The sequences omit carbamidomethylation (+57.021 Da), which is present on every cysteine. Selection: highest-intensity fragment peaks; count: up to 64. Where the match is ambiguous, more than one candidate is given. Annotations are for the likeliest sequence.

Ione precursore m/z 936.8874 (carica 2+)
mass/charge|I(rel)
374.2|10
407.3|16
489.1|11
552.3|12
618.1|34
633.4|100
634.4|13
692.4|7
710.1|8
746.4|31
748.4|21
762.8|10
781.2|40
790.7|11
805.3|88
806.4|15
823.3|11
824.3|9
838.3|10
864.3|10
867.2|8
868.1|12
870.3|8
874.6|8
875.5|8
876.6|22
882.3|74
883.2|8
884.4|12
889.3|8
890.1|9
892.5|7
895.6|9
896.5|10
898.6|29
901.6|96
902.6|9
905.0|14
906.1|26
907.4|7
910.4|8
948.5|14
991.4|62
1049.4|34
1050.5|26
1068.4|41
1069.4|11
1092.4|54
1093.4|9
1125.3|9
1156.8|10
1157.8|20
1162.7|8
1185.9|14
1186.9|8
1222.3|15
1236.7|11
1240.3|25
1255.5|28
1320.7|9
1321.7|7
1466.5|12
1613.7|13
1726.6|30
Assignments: y5 = 633.4 | y7 = 805.3 | b7 = 882.3 | y9 = 991.4 | y10 = 1092.4 | b9 = 1068.4 | b6 = 781.2 | b5 = 618.1 | b15 = 1726.6 | y11 = 1255.5 | b11 = 1240.3 | y6 = 748.4 | y3 = 407.3 | y7 13C = 806.4 | b11-H2O = 1222.3 | b14 = 1613.7 | y5 13C = 634.4 | b13 = 1466.5 | b9 13C = 1069.4 | b4 = 489.1 | b7-H2O = 864.3 | b10 = 1125.3 | y10 13C = 1093.4 | b7 13C = 883.2
Candidate sequences:
  [+42.0106]-SDDEEYTGEGDPEFIK - 99%
Modified residues: acetylation on the N-terminus; Formula: C80H113N17O35; Monoisotopic mass: 1871.7585 Da; Mass error: +0.9 ppm; Explained intensity: 56%; Bonds covered: 10 of 15; Observed mass: 1871.760 Da

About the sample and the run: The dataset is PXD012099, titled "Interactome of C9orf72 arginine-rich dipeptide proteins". Organism of origin: Drosophila melanogaster. Recorded for this sample: material: brain (adult neurons); genotype: elavGS-driven polyPR (90-100 repeats) with GSTAP tag; treatment: bait: polyPR; extract: tandem affinity purification (GSTAP). Protease used: trypsin. For these measurements the instrument was LTQ Orbitrap Velos and fragmentation was done by CID. MS2 resolution: low (0.5 m/z tolerance).